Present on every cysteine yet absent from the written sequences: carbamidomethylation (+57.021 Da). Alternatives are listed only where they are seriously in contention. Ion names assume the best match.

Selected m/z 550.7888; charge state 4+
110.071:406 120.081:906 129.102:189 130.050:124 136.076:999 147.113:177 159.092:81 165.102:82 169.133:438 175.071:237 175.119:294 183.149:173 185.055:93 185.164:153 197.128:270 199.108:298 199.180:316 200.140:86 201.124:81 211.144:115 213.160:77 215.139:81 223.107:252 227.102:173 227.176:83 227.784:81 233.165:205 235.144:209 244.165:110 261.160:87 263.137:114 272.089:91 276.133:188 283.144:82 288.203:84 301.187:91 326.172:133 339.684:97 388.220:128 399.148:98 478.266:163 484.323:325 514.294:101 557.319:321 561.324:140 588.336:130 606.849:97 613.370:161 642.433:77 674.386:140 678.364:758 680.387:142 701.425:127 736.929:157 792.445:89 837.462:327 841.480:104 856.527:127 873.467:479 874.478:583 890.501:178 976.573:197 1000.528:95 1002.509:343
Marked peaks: 110.071 imm. H; 120.081 imm. F; 136.076 imm. Y; 175.071 a2; 175.119 y1; 185.055 b2-H2O; 272.089 b3-H2O; 288.203 y2; 484.323 y4; 557.319 y10++; 606.849 y11++; 680.387 y12++; 736.929 y13++; 792.445 y14-NH3++; 976.573 y9
Best match: DSSYFQLFVHGGHLQPVLR - secure, 99%
Modifications: none | Precursor mass error: +1.6 ppm | Protein match: tRNA (34-2'-O)-methyltransferase regulator WDR6 (Wdr6, Q99ME2) | Position in protein: 588-606 | Organism: Mus musculus

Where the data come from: The sample was sourced from Mus musculus. Protein cleavage by trypsin. Acquisition: HCD on Orbitrap Exploris 480.